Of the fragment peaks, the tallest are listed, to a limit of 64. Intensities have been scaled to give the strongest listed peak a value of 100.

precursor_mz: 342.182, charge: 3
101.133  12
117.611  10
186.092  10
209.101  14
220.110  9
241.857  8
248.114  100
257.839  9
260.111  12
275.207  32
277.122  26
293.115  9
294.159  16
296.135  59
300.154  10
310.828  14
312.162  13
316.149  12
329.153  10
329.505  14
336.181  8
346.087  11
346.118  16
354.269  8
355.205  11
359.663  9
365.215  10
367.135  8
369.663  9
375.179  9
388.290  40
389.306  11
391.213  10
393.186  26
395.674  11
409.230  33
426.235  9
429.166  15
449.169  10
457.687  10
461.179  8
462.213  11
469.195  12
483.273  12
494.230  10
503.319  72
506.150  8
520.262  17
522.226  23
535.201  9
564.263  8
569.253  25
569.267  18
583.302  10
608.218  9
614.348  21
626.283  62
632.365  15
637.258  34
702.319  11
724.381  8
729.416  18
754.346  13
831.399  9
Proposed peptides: {"HASPEDIKK": "90%"}
Modifications: none; Calculated mass: 1023.5349 Da; Intensity explained: 34%; Backbone bonds with an ion: 6 of 8; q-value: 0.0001; Precursor neutral mass: 1023.524 Da
Marked peaks: 209.101 = b2 | 275.207 = y2 | 296.135 = b3 | 336.181 = precursor-H2O^3+ | 365.215 = y6^2+ | 375.179 = b4-H2O | 388.290 = y3 | 393.186 = b4 | 503.319 = y4 | 522.226 = b5 | 614.348 = y5-H2O | 632.365 = y5 | 637.258 = b6 | 729.416 = y6

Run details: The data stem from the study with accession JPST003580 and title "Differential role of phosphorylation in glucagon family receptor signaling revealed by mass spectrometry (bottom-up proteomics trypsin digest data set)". Sample source (organism): Homo sapiens. Sample conditions: strain: FreeStyle 293-F; material: cells; treatment: vehicle (DMSO); time: 10 min. Proteins were subjected to digestion with trypsin.